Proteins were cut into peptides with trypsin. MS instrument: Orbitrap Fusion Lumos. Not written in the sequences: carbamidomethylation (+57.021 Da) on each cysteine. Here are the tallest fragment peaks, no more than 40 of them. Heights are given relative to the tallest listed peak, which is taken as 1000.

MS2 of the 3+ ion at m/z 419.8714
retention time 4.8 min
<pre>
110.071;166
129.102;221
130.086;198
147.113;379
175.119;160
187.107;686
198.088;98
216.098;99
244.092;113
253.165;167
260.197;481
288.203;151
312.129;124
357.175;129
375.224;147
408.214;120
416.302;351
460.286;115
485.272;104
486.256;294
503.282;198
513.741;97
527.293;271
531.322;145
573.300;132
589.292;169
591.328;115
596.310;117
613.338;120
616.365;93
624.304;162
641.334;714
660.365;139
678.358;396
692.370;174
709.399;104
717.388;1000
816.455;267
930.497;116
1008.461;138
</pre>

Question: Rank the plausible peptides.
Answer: DVNNHSMTAIR
Chance of being right: 99%

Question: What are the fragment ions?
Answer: a2 (187.107), y6 (678.358), imm H (110.071), y1 (175.119), y2 (288.203), y7^2+ (408.214), y4 (460.286), y5 (591.328), y9-NH3^2+ (513.741)

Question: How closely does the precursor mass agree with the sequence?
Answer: -0.6 ppm, based on a calculated m/z of 419.8717.

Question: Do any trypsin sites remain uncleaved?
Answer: There are none.

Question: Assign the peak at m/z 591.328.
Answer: Peak at m/z 591.328, assigned y5: the last 5 residues (MTAIR), charge 1+.

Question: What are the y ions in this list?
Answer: y1, y2, y4, y5, y6 and y7.